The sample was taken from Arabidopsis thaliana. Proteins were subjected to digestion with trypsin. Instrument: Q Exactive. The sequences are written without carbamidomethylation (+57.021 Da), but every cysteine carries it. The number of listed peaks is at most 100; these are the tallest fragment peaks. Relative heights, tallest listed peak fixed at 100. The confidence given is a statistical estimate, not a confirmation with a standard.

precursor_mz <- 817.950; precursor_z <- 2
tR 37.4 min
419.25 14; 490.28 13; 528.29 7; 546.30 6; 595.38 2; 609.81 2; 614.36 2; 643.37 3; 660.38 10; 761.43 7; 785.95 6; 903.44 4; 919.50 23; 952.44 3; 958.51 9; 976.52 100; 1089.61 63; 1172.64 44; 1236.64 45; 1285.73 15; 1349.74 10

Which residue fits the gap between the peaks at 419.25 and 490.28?
Gap of 71.03 observed, consistent with residue mass 71.04 for alanine (A).

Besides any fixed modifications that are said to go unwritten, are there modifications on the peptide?
Yes, the peptide carries oxidation on M5.

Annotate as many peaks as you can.
976.52 y10, 1089.61 y11, 1236.64 y12, 1172.64 y12-CH4SO, 919.50 y9, 1285.73 y13-CH4SO, 419.25 y3, 490.28 y4, 660.38 y6, 1349.74 y13, 958.51 y10-H2O, 761.43 y7, 528.29 b5-H2O, 546.30 b5, 609.81 y12-H2O(2+), 595.38 b6-CH4SO

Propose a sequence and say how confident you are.
ATIIM(ox)LGTGTGIAPFR [0.99]

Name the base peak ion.
The signal at m/z 976.52 is annotated y10: the last 10 residues (GTGTGIAPFR), charge 1+.

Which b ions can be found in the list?
b5.

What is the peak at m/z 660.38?
The ion y6 accounts for m/z 660.38: the last 6 residues (GIAPFR), charge 1+.